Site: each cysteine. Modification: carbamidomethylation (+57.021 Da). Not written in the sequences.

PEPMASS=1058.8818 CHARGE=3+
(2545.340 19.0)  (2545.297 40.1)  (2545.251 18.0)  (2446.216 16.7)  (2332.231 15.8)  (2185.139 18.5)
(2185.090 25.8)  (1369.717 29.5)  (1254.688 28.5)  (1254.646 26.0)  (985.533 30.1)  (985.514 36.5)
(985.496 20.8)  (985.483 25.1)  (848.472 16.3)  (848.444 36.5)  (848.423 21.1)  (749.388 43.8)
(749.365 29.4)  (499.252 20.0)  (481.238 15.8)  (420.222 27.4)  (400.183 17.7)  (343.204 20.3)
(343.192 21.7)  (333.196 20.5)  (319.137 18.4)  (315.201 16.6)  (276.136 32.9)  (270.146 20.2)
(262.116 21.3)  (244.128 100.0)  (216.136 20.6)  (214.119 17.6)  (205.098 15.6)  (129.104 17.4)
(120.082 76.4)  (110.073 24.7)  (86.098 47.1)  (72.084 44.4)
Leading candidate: SGVVSSIVNFGAFVDLGGVDGLVHVSELSWK
P(correct): 90%
Modifications: none | Formula: C145H224N36O44 | Explained intensity: 65% | Backbone bonds with an ion: 13 of 30 | Order not shown by the fragments: S1-V3, S5-I7, G11-V19, G21-V23, S26-L28, W30-K31
Fragment assignments: 86.098 (immonium L/I); 110.073 (immonium H); 120.082 (immonium F); 129.104 (y1-18); 205.098 (int FG); 214.119 (int VN); 216.136 (a3); 244.128 (b3); 276.136 (int FGA); 315.201 (a4); 333.196 (y2); 343.192 (b4); 420.222 (y3); 499.252 (b6-18); 749.388 (y6); 848.444 (y7); 985.514 (y8); 1254.688 (y11); 1369.717 (y12); 2185.139 (y21); 2332.231 (y22); 2446.216 (y23); 2545.297 (y24)

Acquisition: Origin (species): Streptomyces globisporus. Sample details: material: mycelium; setting: rhizosphere isolate of wild medicinal plants; medium: ISP-4 broth; time: 3 days growth; extract: intracellular proteins, tryptic digest. Cleaved with trypsin. Which instrument? TripleTOF 5600.